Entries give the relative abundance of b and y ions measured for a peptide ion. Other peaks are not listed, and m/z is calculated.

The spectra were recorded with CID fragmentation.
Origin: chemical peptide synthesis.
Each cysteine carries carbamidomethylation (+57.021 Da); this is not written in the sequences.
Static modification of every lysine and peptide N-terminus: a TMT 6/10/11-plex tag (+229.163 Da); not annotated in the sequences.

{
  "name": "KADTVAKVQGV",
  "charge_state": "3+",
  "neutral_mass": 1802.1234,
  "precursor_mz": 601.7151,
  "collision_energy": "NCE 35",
  "data": [[294.218,0.030,"b(1)++"],[329.736,0.020,"b(2)++"],[387.250,1.000,"b(3)++"],[402.235,0.010,"y(4)+"],[415.768,0.020,"y(6)++"],[437.774,0.130,"b(4)++"],[465.303,0.020,"y(7)++"],[487.308,0.090,"b(5)++"],[522.826,0.100,"b(6)++"],[573.340,0.110,"y(9)++"],[587.428,0.100,"b(1)+"],[658.465,0.030,"b(2)+"],[701.455,0.190,"b(7)++"],[750.990,0.140,"b(8)++"],[759.493,0.060,"y(5)+"],[773.492,0.050,"b(3)+"],[815.019,0.100,"b(9)++"],[830.530,0.110,"y(6)+"],[843.529,0.010,"b(10)++"],[874.540,0.020,"b(4)+"],[929.598,0.030,"y(7)+"],[973.608,0.020,"b(5)+"],[1030.646,0.210,"y(8)+"],[1044.645,0.020,"b(6)+"],[1216.710,0.010,"y(10)+"]]
}

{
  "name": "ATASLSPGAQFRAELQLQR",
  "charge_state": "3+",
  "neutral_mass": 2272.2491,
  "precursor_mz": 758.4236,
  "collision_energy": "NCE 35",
  "data": [[301.207,0.173,"b(1)+"],[303.178,0.019,"y(2)+"],[402.255,0.154,"b(2)+"],[416.262,0.096,"y(3)+"],[429.246,0.058,"y(7)++"],[473.292,0.231,"b(3)+"],[507.296,0.038,"y(8)++"],[544.320,0.096,"y(4)+"],[560.324,0.385,"b(4)+"],[580.830,0.077,"y(9)++"],[644.860,0.038,"y(10)++"],[657.404,0.558,"y(5)+"],[673.408,0.500,"b(5)+"],[680.378,0.058,"y(11)++"],[708.889,0.289,"y(12)++"],[744.412,0.327,"b(13)++"],[760.440,0.154,"b(6)+"],[786.447,0.173,"y(6)+"],[800.931,0.327,"y(14)++"],[808.933,1.000,"b(14)++"],[857.484,0.577,"y(7)+"],[865.475,0.212,"b(15)++"],[900.989,0.461,"y(16)++"],[914.514,0.096,"b(8)+"],[929.505,0.519,"b(16)++"],[936.508,0.481,"y(17)++"],[985.552,0.365,"b(9)+"],[987.032,0.942,"y(18)++"],[1013.585,0.077,"y(8)+"],[1050.076,0.961,"b(18)++"],[1113.610,0.096,"b(10)+"],[1260.679,0.019,"b(11)+"],[1359.749,0.038,"y(11)+"]]
}

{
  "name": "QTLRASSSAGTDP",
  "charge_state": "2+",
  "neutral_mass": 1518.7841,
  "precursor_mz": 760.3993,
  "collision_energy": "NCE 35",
  "data": [[566.320,0.010,"b(9)++"],[645.354,0.020,"b(11)++"],[702.868,1.000,"b(12)++"],[728.462,0.020,"b(4)+"]]
}

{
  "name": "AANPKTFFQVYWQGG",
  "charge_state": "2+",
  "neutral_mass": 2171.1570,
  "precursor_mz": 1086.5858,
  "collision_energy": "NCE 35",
  "data": [[372.244,0.010,"b(2)+"],[486.287,0.080,"b(3)+"],[594.861,0.030,"b(7)++"],[610.262,0.020,"y(5)+"],[668.395,0.080,"b(8)++"],[732.424,0.460,"b(9)++"],[781.958,0.730,"b(10)++"],[837.389,0.010,"y(7)+"],[863.490,1.000,"b(11)++"],[936.486,0.010,"y(14)++"],[940.598,0.120,"b(5)+"],[956.530,0.440,"b(12)++"],[1020.559,0.920,"b(13)++"],[1041.646,0.050,"b(6)+"],[1049.070,0.210,"b(14)++"],[1188.714,0.050,"b(7)+"],[1335.782,0.070,"b(8)+"],[1463.841,0.080,"b(9)+"],[1562.910,0.100,"b(10)+"],[1686.884,0.050,"y(12)+"],[1725.973,0.050,"b(11)+"],[1912.052,0.010,"b(12)+"]]
}